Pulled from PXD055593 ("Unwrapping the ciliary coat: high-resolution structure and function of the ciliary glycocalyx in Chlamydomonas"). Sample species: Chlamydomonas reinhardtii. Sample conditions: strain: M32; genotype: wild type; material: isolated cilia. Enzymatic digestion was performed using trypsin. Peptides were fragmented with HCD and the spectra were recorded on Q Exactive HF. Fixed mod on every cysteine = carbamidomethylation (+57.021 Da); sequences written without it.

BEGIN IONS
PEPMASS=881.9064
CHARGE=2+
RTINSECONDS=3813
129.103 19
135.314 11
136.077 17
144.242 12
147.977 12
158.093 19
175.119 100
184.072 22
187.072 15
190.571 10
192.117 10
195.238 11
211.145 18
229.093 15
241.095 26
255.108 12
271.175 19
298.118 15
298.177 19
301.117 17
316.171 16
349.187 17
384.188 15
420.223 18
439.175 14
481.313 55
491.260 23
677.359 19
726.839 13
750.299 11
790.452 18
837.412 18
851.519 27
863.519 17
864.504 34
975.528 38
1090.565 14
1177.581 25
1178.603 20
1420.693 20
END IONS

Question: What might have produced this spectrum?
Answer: GGGGGGGGESDGGALSVAASSR [99%]

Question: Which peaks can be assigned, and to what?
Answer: y1 = 175.119; y3 = 349.187; y4 = 420.223; y5 = 491.260; y7 = 677.359; y8 = 790.452; y11 = 975.528; y12 = 1090.565; y13 = 1177.581; y16 = 1420.693; b4 = 229.093; y1-NH3 = 158.093; b8-H2O = 439.175; int GE = 187.072; int GGGE = 301.117

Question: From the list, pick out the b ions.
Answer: b4.

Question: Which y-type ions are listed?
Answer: y1, y3, y4, y5, y7, y8, y11, y12, y13 and y16.